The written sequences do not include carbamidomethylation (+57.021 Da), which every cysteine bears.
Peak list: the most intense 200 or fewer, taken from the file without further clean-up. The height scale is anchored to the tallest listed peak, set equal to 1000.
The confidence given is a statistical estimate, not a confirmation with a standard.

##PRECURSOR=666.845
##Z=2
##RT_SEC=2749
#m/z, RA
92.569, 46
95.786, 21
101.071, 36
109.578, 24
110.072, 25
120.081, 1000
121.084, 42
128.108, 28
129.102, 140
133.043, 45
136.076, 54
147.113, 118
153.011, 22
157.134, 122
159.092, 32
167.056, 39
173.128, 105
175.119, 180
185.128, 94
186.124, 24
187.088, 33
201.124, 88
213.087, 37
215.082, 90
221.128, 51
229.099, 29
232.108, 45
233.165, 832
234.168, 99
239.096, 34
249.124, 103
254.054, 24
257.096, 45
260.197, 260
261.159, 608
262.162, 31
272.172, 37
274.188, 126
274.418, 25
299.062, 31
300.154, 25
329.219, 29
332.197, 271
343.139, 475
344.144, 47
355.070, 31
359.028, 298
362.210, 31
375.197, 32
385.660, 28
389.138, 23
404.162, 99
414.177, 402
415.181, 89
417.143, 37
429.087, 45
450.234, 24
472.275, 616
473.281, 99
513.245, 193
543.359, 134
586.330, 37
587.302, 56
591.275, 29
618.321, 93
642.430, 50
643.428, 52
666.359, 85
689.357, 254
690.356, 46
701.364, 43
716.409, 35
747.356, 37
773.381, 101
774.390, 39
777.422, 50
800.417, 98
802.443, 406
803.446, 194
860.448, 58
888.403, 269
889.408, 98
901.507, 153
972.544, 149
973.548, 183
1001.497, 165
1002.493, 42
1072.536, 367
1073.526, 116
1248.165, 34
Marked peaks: 120.08: immonium F; 121.08: immonium F+i; 129.10: y1-H2O; 147.11: y1; 157.13: internal LA-CO; 159.09: immonium W; 185.13: internal LA; 213.09: internal DP; 233.17: a2; 234.17: a2+i; 260.20: y2; 261.16: b2; 262.16: b2+i; 300.15: internal ALD; 332.20: b3; 417.14: internal DWD; 472.28: y4; 473.28: y4+i; 587.30: y5; 773.38: y6; 774.39: y6+i; 888.40: y7; 889.41: y7+i; 1001.50: y8; 1002.49: y8+i; 1072.54: y9
Top hit: FLALDWDPDLK
Match confidence: 99%
Modified residues: none
Elemental formula: C64H93N13O18
Cleavages seen: 8 of 10
Source protein: Ubiquitin carboxyl-terminal hydrolase 15 (USP15, Q9Y4E8)
Location: 748-758
Neutral mass: 1331.675 Da

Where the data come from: Origin (species): Homo sapiens. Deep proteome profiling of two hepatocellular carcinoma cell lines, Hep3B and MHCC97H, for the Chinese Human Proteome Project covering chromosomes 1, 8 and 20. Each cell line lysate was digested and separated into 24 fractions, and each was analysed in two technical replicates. Experimental condition: run type: fraction series; strain: Hep3B; material: cells; health: hepatocellular carcinoma; method: Q Exactive, data-dependent LC-MS/MS; fraction: fraction 11. Tandem mass spectra were obtained by HCD.